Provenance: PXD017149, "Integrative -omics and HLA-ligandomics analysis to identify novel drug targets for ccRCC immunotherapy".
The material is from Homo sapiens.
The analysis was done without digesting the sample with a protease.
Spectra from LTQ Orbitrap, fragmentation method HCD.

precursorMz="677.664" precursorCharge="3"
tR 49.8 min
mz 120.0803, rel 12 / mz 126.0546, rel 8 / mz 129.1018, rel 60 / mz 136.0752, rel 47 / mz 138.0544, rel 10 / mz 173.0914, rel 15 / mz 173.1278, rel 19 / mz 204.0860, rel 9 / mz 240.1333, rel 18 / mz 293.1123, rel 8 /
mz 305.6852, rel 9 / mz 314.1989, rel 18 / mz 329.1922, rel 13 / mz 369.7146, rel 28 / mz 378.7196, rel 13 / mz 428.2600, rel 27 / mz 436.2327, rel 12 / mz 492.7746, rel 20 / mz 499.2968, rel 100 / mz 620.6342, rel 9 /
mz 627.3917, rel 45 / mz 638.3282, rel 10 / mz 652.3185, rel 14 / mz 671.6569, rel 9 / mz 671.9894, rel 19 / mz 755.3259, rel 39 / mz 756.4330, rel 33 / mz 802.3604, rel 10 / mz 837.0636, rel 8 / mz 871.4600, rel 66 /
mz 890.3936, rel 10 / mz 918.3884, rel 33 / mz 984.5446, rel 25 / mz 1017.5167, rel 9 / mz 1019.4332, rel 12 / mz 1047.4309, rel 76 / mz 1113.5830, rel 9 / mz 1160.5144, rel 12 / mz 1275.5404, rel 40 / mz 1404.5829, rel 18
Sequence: FRGQYCYELDEKAVRPG (prob. 99%)
Modifications: none; Cleavages seen: 11 of 16; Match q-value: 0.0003; Measured neutral mass: 2029.970 Da
Peak identities: y5 at 499.2968, b8 at 1047.4309, y8 at 871.4600, immonium Y at 136.0752, y6 at 627.3917, b10 at 1275.5404, b6 at 755.3259, b7 at 918.3884, y7 at 756.4330, y7-H2O++ at 369.7146, y4 at 428.2600, y9 at 984.5446, y9++ at 492.7746, p-NH3+++ at 671.9894, b11 at 1404.5829, y6++ at 314.1989, y2 at 173.0914, b5 at 652.3185, y3 at 329.1922, y7++ at 378.7196, y8++ at 436.2327, b9 at 1160.5144, immonium F at 120.0803, a8 at 1019.4332, a7 at 890.3936, b13++ at 802.3604, p-H2O+++ at 671.6569, y10 at 1113.5830, y6-NH3++ at 305.6852, internal YE at 293.1123